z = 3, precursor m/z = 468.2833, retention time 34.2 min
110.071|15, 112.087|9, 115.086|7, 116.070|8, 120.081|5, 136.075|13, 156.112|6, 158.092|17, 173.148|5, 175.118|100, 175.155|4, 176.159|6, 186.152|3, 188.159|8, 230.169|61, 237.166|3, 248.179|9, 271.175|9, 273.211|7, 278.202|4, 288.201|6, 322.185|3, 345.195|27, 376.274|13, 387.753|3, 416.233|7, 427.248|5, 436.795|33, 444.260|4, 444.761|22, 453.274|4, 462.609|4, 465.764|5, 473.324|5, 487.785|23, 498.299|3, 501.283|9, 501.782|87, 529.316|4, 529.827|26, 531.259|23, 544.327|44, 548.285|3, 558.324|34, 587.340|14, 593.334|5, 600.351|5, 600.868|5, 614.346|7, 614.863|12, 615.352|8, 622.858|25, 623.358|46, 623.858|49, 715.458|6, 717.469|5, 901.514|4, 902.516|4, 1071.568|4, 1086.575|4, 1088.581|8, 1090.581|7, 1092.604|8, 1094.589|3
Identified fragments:
175.118,y1
288.201,y2
436.795,y5++
529.827,y7++
345.195,b1
416.233,b2
531.259,b3
444.761,b4++
501.782,b5++
558.324,b6++
614.863,b7++
158.092,y1-NH3
271.175,y2-NH3
498.299,y4-NH3
462.609,precursor-NH3+++
544.327,int. ADK[TMT6plex]
112.087,imm. R-NH3
230.169,intact tag
First choice: [TMT6plex]-DADK[TMT6plex]NIIR (99%)
Molecular formula: C55[13C]8H109N15[15N]2O18 | Error: -4.6 ppm | Share of listed intensity explained: 57% | Backbone bonds with an ion: 7 of 7 | Protein's organism: Mus musculus | Observed mass: 1401.828 Da | Order not shown by the fragments: none

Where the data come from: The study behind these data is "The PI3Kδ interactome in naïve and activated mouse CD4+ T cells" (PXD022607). This sample is of Mus musculus origin. Sample details: material: CD4+ T cell blasts; extract: streptavidin affinity purification; mixed: p110δ-AviTag vs control pull-down, unstimulated vs TCR-stimulated. The enzyme used for digestion was trypsin. The mass spectrometer used was Q Exactive Plus, with HCD as the fragmentation method.